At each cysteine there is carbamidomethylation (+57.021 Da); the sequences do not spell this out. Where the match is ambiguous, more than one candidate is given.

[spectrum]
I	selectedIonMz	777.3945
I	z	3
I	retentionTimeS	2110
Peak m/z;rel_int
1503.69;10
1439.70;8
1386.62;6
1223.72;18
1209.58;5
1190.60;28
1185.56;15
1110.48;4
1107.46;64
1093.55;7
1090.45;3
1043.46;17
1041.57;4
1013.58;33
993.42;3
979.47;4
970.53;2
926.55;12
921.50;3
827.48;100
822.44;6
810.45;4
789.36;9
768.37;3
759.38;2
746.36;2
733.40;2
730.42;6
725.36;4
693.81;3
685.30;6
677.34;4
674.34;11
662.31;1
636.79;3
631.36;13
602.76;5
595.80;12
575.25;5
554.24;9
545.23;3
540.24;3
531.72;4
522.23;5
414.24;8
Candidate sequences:
- RGM[+15.9949]DVVDM[+15.9949]GNPLSVPVGGATLGR (99%)
Modified residues: oxidation on M3 and oxidation on M8
Chemical formula: C96H164N30O33S2
Calculated mass: 2329.1519 Da
Mass error: +4.2 ppm
Explained intensity: 74%
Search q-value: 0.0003
Protein: ATP synthase subunit beta, chloroplastic (atpB, P19366)
Protein positions: 87-109
Taxon: Arabidopsis thaliana
Peak identities:
414.24: y9^2+
545.23: b10-H2O^2+
554.24: b10^2+
575.25: b5
602.76: b11^2+
631.36: y7
674.34: b6
693.81: b13-H2O^2+
725.36: y22^3+
730.42: y8
789.36: b7
810.45: y9-NH3
827.48: y9
926.55: y10
993.42: b9
1013.58: y11
1043.46: b10-CH4SO
1090.45: b10-NH3
1107.46: b10
1223.72: y13
1386.62: b13-H2O
1439.70: b14-CH4SO
1503.69: b14

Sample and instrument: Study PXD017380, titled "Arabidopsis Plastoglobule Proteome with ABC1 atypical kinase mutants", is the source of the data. The sample comes from Arabidopsis thaliana. Conditions of this sample: strain: Col-0; time: 2.5 weeks growth; medium: soil, 16 hour photoperiod. Proteolytic enzyme: trypsin. Note that the instrument was Q Exactive.